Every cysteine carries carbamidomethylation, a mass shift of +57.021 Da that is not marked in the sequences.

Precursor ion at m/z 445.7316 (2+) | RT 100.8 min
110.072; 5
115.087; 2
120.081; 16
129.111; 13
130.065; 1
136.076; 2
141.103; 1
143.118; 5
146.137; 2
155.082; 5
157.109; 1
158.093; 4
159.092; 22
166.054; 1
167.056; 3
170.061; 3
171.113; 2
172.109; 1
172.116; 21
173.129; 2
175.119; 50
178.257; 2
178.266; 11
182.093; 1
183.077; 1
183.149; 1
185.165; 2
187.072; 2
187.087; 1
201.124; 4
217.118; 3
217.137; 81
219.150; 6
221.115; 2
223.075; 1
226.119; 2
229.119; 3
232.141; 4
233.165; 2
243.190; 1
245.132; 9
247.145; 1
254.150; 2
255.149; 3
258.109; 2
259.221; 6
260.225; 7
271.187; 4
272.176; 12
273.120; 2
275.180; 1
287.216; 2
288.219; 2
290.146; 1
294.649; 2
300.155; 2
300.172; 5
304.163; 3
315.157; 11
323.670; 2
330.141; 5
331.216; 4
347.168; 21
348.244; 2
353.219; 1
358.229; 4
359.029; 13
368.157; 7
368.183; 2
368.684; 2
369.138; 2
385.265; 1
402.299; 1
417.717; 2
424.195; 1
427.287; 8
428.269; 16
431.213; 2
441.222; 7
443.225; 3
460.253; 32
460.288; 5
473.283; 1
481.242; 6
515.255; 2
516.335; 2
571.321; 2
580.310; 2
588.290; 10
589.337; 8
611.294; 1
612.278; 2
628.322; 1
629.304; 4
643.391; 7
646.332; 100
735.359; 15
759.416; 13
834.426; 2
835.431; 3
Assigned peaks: 143.118 [internal-IG-CO], 157.109 [y1-H2O], 158.093 [y1-NH3], 159.092 [immonium W], 171.113 [internal-IG], 175.119 [y1], 217.137 [a2], 245.132 [b2], 272.176 [internal-IW-CO], 273.120 [y2-NH3], 290.146 [y2], 300.172 [internal-IW], 315.157 [y5-NH3²⁺], 323.670 [y5²⁺], 330.141 [y3-NH3], 347.168 [y3], 431.213 [b3], 443.225 [y4-NH3], 460.253 [y4], 628.322 [y5-H2O], 629.304 [y5-NH3], 646.332 [y5], 759.416 [y6]
Peptide call: MIWIGDR
Confidence: confident
Matched intensity: 56%; Bond coverage: 6 of 6; Protein: Phospho-2-dehydro-3-deoxyheptonate aldolase (aroF, Q2K7N1); Taxon: Rhizobium etli; Measured neutral mass: 889.449 Da; Specificity: one end was not made by the enzyme; Residues whose order the peaks leave open: none

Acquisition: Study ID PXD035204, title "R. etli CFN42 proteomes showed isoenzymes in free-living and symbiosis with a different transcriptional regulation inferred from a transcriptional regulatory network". The sample was prepared from Rhizobium etli CFN 42. Digestion enzyme: trypsin. Spectra from LTQ, fragmentation method HCD.